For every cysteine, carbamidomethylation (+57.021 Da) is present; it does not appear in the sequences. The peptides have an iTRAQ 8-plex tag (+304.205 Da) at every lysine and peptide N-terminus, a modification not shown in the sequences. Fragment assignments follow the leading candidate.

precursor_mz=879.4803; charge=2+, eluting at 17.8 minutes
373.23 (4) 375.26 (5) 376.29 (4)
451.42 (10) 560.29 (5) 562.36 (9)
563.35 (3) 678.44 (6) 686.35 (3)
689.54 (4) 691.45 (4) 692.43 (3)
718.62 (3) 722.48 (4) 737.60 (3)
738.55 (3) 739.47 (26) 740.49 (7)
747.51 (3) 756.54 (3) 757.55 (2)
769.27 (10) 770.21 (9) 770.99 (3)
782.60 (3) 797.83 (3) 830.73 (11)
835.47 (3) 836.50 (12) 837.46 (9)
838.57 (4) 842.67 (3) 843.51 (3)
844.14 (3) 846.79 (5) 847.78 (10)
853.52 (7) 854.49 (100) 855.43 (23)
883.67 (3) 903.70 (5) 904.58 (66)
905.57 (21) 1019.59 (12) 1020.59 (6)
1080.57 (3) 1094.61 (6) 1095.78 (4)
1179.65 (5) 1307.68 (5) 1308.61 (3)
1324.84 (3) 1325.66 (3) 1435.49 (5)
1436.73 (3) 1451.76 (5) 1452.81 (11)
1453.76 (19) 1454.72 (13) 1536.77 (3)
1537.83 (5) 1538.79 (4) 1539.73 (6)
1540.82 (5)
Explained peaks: 451.42 y1, 678.44 y3, 904.58 y5, 1019.59 y6, 739.47 b3, 854.49 b4, 1080.57 b6, 1179.65 b7, 1307.68 b8, 562.36 y2-NH3, 722.48 b3-NH3, 836.50 b4-H2O, 563.35 y2-NH3 isotope, 740.49 b3 isotope, 855.43 b4 isotope, 905.57 y5 isotope, 1020.59 y6 isotope, 1308.61 b8 isotope
Best match: RYDDPEVQK
Estimated probability: 0.99
Modified residues: only the fixed ones; Calculated monoisotopic mass: 1756.9569 Da; Precursor mass error: -6.2 ppm; Explained intensity: 57%; Backbone bonds with an ion: 5 of 8; Protein match: Stress-70 protein, mitochondrial (Hspa9, P48721); Residues: 127-135; Precursor neutral mass: 1756.946 Da; Order not fixed by the main ion series: R1-D3, P5-E6

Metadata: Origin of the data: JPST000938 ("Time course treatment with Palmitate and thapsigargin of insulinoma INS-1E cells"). The sample is from Rattus rattus. The sample: material: INS-1E insulinoma cells; strain: INS-1E. Cleavage enzyme: trypsin. Run on LTQ Orbitrap Velos, fragmented with CID. The fragment scans are low resolution (about ±0.5 m/z).